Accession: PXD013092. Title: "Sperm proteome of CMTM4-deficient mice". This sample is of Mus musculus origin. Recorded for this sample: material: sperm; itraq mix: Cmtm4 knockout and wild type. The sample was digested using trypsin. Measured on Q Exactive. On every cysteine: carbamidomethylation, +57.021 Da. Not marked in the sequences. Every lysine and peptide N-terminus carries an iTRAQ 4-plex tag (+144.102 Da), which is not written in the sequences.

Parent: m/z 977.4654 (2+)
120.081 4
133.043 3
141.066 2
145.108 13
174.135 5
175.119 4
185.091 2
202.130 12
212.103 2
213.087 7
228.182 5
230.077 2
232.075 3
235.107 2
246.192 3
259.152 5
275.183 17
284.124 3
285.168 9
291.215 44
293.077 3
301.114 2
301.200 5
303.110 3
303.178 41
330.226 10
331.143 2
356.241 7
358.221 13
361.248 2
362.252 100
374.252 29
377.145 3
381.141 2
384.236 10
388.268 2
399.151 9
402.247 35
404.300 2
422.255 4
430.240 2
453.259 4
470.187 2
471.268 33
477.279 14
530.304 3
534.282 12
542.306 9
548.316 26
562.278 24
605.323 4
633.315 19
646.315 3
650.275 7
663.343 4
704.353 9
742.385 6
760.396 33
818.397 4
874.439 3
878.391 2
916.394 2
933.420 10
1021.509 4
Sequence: GTVCAANDFNPDADAK (high)
Modified residues: only the fixed ones
Precursor error: +1.1 ppm
Matched intensity: 81%
Bonds covered: 15 of 15
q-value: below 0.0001
Precursor neutral mass: 1952.916 Da
Order taken from the database: none
Fragment assignments: 291.215 -> y1+, 362.252 -> y2+, 477.279 -> y3+, 548.316 -> y4+, 663.343 -> y5+, 760.396 -> y6+, 874.439 -> y7+, 1021.509 -> y8+, 202.130 -> b1+, 303.178 -> b2+, 402.247 -> b3+, 562.278 -> b4+, 633.315 -> b5+, 704.353 -> b6+, 818.397 -> b7+, 933.420 -> b8+, 530.304 -> y4-H2O+, 646.315 -> y5-NH3+, 742.385 -> y6-H2O+, 285.168 -> b2-H2O+, 384.236 -> b3-H2O+, 916.394 -> b8-NH3+, 174.135 -> a1+, 275.183 -> a2+, 374.252 -> a3+, 534.282 -> a4+, 605.323 -> a5+, 185.091 -> internal-PD-CO, 212.103 -> internal-NP, 213.087 -> internal-PD, 230.077 -> internal-ND, 232.075 -> internal-CA, 284.124 -> internal-PDA, 301.114 -> internal-AND, 303.110 -> internal-CAA, 331.143 -> internal-VCA, 377.145 -> internal-NDF, 399.151 -> internal-PDAD, 470.187 -> internal-PDADA, 120.081 -> F immonium, 133.043 -> C(cam) immonium, 145.108 -> whole tag